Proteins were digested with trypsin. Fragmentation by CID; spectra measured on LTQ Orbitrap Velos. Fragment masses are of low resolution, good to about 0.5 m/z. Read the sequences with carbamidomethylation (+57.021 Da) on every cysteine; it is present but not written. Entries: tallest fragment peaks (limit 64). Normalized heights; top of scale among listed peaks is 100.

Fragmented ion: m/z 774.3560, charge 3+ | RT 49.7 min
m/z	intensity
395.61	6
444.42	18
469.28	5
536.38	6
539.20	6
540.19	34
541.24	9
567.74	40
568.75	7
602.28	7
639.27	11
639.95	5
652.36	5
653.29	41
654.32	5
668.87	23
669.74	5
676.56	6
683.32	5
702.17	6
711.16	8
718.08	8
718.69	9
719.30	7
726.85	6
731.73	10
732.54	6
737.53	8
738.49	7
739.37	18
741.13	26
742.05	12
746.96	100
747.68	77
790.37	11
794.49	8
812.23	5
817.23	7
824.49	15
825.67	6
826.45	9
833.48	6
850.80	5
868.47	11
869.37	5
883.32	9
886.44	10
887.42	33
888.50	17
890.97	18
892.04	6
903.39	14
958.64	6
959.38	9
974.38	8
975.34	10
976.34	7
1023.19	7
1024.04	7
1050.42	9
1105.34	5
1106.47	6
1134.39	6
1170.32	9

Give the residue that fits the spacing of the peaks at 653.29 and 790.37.
The difference is 137.08, which corresponds to histidine (H), residue mass 137.06.

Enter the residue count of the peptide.
The peptide has 20 residues.

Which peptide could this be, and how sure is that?
QM[Oxidation]EK[Label:13C(6)15N(2)]DETVSDCSPHIANIGR[Label:13C(6)15N(4)]
Match confidence: 0.90
Lower-ranked matches: nothing close

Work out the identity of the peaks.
{"469.28": "y4", "540.19": "y5", "653.29": "y6", "790.37": "y7", "395.61": "y7^2+", "887.42": "y8", "444.42": "y8^2+", "974.38": "y9", "567.74": "y10^2+", "668.87": "y12^2+", "718.69": "y13^2+", "833.48": "y15^2+", "890.97": "y16^2+", "959.38": "y17^2+", "731.73": "y19^3+", "886.44": "b7", "824.49": "y15-H2O^2+", "975.34": "b17-NH3^2+ or b17-H2O^2+", "654.32": "y6 isotope", "888.50": "y8 isotope"}

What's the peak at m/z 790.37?
The identity of the m/z 790.37 peak is y7: the last 7 residues (HIANIGR), charge 1+.

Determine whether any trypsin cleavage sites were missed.
Zero missed sites.